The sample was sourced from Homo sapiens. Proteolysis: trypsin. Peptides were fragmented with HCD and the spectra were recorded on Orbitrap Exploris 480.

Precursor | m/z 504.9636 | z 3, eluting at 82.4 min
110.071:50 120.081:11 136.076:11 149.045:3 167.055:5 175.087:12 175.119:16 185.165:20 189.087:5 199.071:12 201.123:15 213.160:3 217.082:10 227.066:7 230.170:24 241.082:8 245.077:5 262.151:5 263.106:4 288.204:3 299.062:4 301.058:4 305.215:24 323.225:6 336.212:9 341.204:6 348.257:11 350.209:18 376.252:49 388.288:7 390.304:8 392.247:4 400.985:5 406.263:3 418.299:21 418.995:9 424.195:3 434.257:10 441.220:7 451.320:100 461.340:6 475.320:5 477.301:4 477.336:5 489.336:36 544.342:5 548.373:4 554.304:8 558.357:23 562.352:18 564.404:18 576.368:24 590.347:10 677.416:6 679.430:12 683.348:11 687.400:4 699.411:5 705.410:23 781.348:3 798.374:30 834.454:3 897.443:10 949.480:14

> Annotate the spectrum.
451.320 = y1 | 564.404 = y2 | 679.430 = y3 | 376.252 = b1 | 489.336 = b2 | 576.368 = b3 | 705.410 = b4 | 834.454 = b5 | 949.480 = b6 | 558.357 = b3-H2O | 687.400 = b4-H2O | 348.257 = a1 | 461.340 = a2 | 548.373 = a3 | 677.416 = a4 | 305.215 = intact tag

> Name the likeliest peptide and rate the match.
#1 [TMTpro]-ALSEEDLK[TMTpro] - 0.99

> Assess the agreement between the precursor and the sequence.
Calculation gives m/z 504.9637, hence an error of -0.2 ppm.